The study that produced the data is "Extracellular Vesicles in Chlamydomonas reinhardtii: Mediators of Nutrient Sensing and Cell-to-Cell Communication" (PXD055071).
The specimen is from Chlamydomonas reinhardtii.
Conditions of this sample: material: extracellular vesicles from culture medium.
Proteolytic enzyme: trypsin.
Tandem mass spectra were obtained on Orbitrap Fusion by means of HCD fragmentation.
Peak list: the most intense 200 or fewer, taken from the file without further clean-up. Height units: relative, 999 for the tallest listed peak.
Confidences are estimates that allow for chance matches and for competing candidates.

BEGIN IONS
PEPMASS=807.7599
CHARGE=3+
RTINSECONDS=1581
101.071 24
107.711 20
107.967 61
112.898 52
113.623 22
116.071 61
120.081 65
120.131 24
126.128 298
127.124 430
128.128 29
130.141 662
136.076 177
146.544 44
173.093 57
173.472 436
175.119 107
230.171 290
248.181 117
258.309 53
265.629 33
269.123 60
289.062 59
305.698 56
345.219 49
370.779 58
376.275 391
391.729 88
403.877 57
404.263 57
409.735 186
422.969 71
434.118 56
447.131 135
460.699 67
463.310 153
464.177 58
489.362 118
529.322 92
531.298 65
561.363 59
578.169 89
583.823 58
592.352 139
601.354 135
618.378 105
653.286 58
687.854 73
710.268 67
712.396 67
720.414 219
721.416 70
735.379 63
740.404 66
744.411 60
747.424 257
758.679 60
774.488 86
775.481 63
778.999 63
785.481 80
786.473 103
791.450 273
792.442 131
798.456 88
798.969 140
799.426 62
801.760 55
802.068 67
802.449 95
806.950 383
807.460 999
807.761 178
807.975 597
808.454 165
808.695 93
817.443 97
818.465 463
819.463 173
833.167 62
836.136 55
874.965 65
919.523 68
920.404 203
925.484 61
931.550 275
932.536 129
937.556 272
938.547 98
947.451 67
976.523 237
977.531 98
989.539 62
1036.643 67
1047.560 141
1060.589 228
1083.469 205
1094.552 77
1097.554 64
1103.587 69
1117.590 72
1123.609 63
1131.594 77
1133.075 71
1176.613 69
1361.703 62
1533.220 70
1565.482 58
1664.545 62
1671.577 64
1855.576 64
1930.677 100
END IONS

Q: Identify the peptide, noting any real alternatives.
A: {"[+229.1629]-AFAVEALEGQEAGQAQESK[+229.1629]": "near certain, 99%"}

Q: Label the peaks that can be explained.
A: y(1) = 376.275 | y(2) = 463.310 | y(3) = 592.352 | y(4) = 720.414 | y(5) = 791.450 | y(6) = 919.523 | y(7) = 976.523 | y(8) = 1047.560 | y(9) = 1176.613 | y(11) = 1361.703 | b(4) = 618.378 | b(5) = 747.424 | b(6) = 818.465 | b(7) = 931.550 | b(8) = 1060.589 | b(9) = 1117.590 | precursor-H2O+++ = 801.760 | precursor+++ = 807.761 | immonium Q = 101.071 | immonium F = 120.081 | intact tag = 230.171 | reporter ion = 126.128 | reporter ion = 127.124 | reporter ion = 128.128 | reporter ion = 130.141 | y(4) isotope = 721.416 | b(6) isotope = 819.463 | y(7) isotope = 977.531

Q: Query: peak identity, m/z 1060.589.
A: m/z 1060.589 is due to b(8), that is, the first 8 residues (AFAVEALE), charge 1+.

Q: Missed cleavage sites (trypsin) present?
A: No.

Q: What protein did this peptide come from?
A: Peptidase M20 dimerisation domain-containing protein (CHLRE_17g728100v5, A0A2K3CQS1), residues 428 to 446.

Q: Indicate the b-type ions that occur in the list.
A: b4, b5, b6, b7, b8 and b9.